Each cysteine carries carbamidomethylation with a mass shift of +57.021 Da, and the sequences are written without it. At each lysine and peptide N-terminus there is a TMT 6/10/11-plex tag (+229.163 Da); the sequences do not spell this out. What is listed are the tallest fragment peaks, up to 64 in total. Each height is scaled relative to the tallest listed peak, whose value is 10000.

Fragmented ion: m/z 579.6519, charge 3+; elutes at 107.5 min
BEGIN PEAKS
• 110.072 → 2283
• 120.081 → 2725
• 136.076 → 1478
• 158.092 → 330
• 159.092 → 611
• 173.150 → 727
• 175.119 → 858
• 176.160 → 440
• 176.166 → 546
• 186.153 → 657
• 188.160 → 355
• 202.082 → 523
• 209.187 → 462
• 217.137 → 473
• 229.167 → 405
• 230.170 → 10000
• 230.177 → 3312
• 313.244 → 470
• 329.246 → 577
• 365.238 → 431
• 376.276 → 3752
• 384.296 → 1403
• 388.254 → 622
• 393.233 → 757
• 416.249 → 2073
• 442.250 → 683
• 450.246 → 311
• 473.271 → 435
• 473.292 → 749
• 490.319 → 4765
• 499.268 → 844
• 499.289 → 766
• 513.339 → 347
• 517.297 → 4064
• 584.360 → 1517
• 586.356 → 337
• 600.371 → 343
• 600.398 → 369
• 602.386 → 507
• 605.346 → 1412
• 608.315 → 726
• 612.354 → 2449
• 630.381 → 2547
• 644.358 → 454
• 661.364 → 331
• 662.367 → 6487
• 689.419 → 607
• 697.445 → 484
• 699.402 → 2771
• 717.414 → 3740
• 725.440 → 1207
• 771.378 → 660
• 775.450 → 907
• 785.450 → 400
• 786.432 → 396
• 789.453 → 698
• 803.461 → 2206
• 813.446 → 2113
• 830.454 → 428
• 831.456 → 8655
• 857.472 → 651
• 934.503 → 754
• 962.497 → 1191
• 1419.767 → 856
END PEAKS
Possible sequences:
* WTLSNMLGDNK - 99%
Chemical formula: C71[13C]8H127N17[15N]2O22S
Calculated mass: 1735.9333 Da
Precursor mass error: +0.3 ppm
Intensity explained: 65%
Cleavages seen: 10 of 10
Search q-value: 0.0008
From protein: Charged multivesicular body protein 7 (CHMP7, Q8WUX9)
Location: 133-143
Taxon: Homo sapiens
Order not fixed by the main ion series: none
What each peak is:
BEGIN PEAKS
• 110.072 → 2283 = none
• 120.081 → 2725 = none
• 136.076 → 1478 = none
• 158.092 → 330 = none
• 159.092 → 611 = Imm-W
• 173.150 → 727 = none
• 175.119 → 858 = none
• 176.160 → 440 = none
• 176.166 → 546 = none
• 186.153 → 657 = none
• 188.160 → 355 = none
• 202.082 → 523 = int. SN
• 209.187 → 462 = none
• 217.137 → 473 = none
• 229.167 → 405 = none
• 230.170 → 10000 = whole tag
• 230.177 → 3312 = none
• 313.244 → 470 = none
• 329.246 → 577 = none
• 365.238 → 431 = none
• 376.276 → 3752 = y1
• 384.296 → 1403 = none
• 388.254 → 622 = a1
• 393.233 → 757 = none
• 416.249 → 2073 = b1
• 442.250 → 683 = none
• 450.246 → 311 = none
• 473.271 → 435 = none
• 473.292 → 749 = y2-NH3
• 490.319 → 4765 = y2
• 499.268 → 844 = none
• 499.289 → 766 = b2-H2O
• 513.339 → 347 = none
• 517.297 → 4064 = b2
• 584.360 → 1517 = none
• 586.356 → 337 = none
• 600.371 → 343 = none
• 600.398 → 369 = none
• 602.386 → 507 = a3
• 605.346 → 1412 = y3
• 608.315 → 726 = none
• 612.354 → 2449 = none
• 630.381 → 2547 = b3
• 644.358 → 454 = y4-H2O
• 661.364 → 331 = none
• 662.367 → 6487 = y4
• 689.419 → 607 = a4
• 697.445 → 484 = none
• 699.402 → 2771 = b4-H2O
• 717.414 → 3740 = b4
• 725.440 → 1207 = none
• 771.378 → 660 = none
• 775.450 → 907 = y5
• 785.450 → 400 = none
• 786.432 → 396 = none
• 789.453 → 698 = none
• 803.461 → 2206 = a5
• 813.446 → 2113 = b5-H2O
• 830.454 → 428 = none
• 831.456 → 8655 = b5
• 857.472 → 651 = none
• 934.503 → 754 = a6
• 962.497 → 1191 = b6
• 1419.767 → 856 = none
END PEAKS

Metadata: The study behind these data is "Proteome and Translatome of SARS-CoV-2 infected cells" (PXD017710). In terms of species, the sample is from Homo sapiens. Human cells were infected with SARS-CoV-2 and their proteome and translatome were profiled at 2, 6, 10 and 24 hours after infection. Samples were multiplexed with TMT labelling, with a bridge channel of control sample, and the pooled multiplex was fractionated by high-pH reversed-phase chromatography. Recorded for this sample: run type: fraction series; material: cells; fraction: 7. Digestion: trypsin. Measured on Q Exactive HF (HCD).